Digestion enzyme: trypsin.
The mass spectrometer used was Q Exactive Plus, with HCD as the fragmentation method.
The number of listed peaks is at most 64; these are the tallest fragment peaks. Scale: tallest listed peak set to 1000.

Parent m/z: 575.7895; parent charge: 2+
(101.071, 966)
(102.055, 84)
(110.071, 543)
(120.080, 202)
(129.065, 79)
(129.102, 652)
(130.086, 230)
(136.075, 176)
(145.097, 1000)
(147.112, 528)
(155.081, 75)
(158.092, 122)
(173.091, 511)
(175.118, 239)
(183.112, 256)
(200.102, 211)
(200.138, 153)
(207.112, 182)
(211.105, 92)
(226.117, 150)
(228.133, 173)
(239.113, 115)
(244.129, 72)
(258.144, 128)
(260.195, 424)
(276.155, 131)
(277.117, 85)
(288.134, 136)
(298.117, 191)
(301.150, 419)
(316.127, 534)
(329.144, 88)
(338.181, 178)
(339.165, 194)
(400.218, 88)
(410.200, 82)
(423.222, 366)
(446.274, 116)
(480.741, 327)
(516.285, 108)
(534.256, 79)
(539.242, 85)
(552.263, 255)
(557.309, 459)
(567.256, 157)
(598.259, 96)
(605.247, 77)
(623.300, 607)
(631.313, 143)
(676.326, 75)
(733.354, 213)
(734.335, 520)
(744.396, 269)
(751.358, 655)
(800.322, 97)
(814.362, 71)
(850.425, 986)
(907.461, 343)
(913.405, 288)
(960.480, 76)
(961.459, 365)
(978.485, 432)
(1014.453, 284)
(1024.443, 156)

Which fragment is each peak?
101.071 -> Q immonium; 102.055 -> E immonium; 120.080 -> F immonium; 129.102 -> y1-H2O; 130.086 -> y1-NH3; 145.097 -> a2; 147.112 -> y1; 155.081 -> b2-H2O; 173.091 -> b2; 200.102 -> int(AQ); 200.138 -> int(QV-CO); 228.133 -> int(QV); 258.144 -> y2-H2O; 276.155 -> y2; 277.117 -> int(EF); 301.150 -> b3; 329.144 -> int(QAE); 400.218 -> b4; 423.222 -> y3; 480.741 -> y8-H2O^2; 534.256 -> y4-H2O; 552.263 -> y4; 623.300 -> y5; 733.354 -> y6-H2O; 734.335 -> y6-NH3; 751.358 -> y6; 850.425 -> y7; 960.480 -> y8-H2O; 961.459 -> y8-NH3; 978.485 -> y8

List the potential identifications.
TAQVQAEFEK [99%]